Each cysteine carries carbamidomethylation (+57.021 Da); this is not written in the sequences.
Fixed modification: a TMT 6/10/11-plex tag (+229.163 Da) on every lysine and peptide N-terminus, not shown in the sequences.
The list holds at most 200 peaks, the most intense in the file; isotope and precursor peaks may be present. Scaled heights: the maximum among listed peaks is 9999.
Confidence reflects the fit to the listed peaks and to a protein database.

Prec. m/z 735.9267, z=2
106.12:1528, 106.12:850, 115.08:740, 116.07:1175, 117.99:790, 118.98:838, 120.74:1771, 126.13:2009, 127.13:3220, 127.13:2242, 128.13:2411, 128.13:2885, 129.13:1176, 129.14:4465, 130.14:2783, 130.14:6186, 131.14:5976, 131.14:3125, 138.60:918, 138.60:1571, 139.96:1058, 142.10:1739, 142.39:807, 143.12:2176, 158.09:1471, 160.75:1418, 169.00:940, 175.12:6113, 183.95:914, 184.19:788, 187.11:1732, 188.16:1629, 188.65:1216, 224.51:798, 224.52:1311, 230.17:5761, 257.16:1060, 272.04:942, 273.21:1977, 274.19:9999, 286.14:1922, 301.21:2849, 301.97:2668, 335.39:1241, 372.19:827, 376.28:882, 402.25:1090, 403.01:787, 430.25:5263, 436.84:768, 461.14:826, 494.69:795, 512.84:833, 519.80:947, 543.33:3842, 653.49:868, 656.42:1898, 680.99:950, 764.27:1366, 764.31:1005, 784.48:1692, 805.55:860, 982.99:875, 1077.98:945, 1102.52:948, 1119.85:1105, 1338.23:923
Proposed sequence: AELLQQGIDVR (confidence 99%)
Modified residues: only the fixed ones | Theoretical neutral mass: 1469.8405 Da | Mass error: -1.1 ppm | Bonds covered: 7 of 10 | Protein's organism: Drosophila melanogaster | Observed mass: 1469.839 Da | Residues the ladder does not order: Q6-D9
Ion assignments:
126.13: reporter
127.13: reporter
127.13: reporter
128.13: reporter
128.13: reporter
129.13: reporter
129.14: reporter
130.14: reporter
130.14: reporter
131.14: reporter
131.14: reporter
158.09: y1-NH3
175.12: y1
230.17: intact tag
257.16: y2-NH3
273.21: a1
274.19: y2
286.14: internal GID
301.21: b1
372.19: y3-NH3
402.25: a2
430.25: b2
543.33: b3
656.42: b4
784.48: b5

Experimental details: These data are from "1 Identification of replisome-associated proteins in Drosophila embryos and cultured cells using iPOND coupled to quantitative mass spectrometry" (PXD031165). This one is from Drosophila melanogaster. Sample conditions: material: whole embryos; time: 3-5 h after egg laying (post-MZT); extract: iPOND streptavidin pull-down of EdU-labelled nascent chromatin; multiplexed conditions: EdU pulse and thymidine chase replicates. Digested with trypsin. Fragment ions were generated by HCD.